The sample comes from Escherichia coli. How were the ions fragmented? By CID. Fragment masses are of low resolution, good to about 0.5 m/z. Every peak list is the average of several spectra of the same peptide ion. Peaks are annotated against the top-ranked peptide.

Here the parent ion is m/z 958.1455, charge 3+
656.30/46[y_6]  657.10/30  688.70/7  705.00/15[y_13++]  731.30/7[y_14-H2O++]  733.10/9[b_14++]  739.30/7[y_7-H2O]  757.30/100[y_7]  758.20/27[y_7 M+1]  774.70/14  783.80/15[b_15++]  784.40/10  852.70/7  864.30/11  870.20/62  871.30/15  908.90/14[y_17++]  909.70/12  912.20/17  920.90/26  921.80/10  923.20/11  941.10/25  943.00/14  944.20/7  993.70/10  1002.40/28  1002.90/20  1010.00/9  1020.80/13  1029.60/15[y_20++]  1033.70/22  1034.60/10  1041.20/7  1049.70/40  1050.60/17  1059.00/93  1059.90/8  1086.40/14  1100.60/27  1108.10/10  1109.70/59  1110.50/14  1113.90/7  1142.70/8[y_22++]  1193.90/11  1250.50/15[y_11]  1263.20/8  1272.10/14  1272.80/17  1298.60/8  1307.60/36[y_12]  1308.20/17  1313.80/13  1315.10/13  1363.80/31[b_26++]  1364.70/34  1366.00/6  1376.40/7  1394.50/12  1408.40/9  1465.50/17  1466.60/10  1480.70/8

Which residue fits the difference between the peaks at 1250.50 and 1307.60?
Spacing 57.10 -> glycine (G), residue mass 57.02.

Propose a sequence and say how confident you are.
C[Carbamidomethyl]SPDELIAAVHTVATGGC[Carbamidomethyl]YLTPDIAIK - 99%

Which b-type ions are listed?
b14, b15 and b26.

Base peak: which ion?
m/z 757.30 corresponds to y_7, i.e. the last 7 residues (TPDIAIK), charge 1+.

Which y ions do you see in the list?
y6, y7, y11, y12, y13, y17, y20 and y22.